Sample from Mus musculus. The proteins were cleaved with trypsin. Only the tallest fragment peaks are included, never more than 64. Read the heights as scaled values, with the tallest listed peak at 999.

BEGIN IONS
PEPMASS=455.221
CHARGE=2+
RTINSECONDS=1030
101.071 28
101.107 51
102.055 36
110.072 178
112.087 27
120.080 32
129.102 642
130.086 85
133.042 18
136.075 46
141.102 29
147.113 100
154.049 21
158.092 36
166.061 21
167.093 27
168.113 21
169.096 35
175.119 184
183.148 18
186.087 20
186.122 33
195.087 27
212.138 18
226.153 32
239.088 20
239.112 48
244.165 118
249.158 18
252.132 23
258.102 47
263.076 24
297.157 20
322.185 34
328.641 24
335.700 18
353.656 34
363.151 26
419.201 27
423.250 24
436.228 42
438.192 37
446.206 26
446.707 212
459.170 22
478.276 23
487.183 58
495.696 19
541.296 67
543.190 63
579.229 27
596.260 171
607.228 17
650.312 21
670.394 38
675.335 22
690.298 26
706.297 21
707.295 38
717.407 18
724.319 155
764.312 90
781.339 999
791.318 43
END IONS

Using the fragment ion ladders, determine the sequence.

From precursor m/z 455.221 and charge 2+, the neutral mass comes to 908.427 Da.

Starting from water plus a proton (19.018), the y series reads from the C-terminus:
y1 175.119: +156.101 = R
y2 322.185: +147.066 = F
y3 436.228: +114.043 = N
y4 596.260: +160.032 = C(+57.02)
y5 724.319: +128.059 = Q
y6 781.339: +57.020 = G
Delta mass, final y ion to intact peptide (MH+): 128.10 = K

So the match is KGQC[+57.0215]NFR, and its mass works out to 908.429 Da.

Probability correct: 0.99
Annotated peaks:
101.07: immonium Q
101.11: a1
112.09: immonium R-NH3
120.08: immonium F
133.04: immonium C(cam)
158.09: y1-NH3
168.11: b2-H2O
169.10: b2-NH3
175.12: y1
186.09: GQ internal
186.12: b2
297.16: b3-NH3
322.19: y2
419.20: y3-NH3
436.23: y3
446.71: precursor-NH3++
579.23: y4-NH3
596.26: y4
707.30: y5-NH3
724.32: y5
764.31: y6-NH3
781.34: y6